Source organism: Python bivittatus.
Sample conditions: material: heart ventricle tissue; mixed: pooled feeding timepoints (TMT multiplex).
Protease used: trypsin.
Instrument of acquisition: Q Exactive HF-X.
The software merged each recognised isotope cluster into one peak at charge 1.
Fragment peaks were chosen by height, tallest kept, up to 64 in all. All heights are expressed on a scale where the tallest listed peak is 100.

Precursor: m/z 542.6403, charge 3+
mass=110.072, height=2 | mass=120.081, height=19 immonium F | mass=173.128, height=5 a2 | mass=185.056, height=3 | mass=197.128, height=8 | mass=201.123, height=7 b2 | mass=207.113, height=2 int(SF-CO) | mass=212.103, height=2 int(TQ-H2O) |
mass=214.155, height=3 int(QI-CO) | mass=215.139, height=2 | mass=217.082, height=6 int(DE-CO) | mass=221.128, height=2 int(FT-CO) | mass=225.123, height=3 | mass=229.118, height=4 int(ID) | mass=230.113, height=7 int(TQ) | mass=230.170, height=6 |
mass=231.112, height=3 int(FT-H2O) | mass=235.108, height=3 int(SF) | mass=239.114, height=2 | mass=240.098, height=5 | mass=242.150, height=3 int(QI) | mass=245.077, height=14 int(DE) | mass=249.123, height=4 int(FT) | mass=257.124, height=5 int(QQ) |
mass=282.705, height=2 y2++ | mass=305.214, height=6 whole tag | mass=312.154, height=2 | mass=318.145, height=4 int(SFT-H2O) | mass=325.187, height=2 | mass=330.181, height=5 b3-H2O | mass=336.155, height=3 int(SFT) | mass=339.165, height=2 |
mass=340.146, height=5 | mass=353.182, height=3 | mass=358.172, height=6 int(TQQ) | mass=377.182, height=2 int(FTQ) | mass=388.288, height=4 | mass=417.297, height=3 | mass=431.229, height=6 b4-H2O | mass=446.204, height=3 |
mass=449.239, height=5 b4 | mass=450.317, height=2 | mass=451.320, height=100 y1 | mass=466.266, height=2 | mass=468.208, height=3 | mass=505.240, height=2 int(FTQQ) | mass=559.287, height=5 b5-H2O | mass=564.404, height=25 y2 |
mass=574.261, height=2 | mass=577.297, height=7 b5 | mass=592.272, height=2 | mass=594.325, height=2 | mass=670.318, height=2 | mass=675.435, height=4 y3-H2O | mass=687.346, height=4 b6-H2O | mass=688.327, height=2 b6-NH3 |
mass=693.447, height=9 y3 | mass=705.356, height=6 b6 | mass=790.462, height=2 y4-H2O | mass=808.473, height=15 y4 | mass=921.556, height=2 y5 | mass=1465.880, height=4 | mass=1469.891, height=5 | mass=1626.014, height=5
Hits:
#1 LSFTQQIDELK(+304.21) - firm, 99%
Modified residues: a TMTpro tag on K11; Precursor mass error: -0.4 ppm; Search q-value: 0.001; Protein match: Myosin heavy chain, cardiac muscle isoform isoform X3 (LOC103050634, A0A9F2QWV4); Taxon: Python bivittatus; Order taken from the database: L1-S2, F3-T4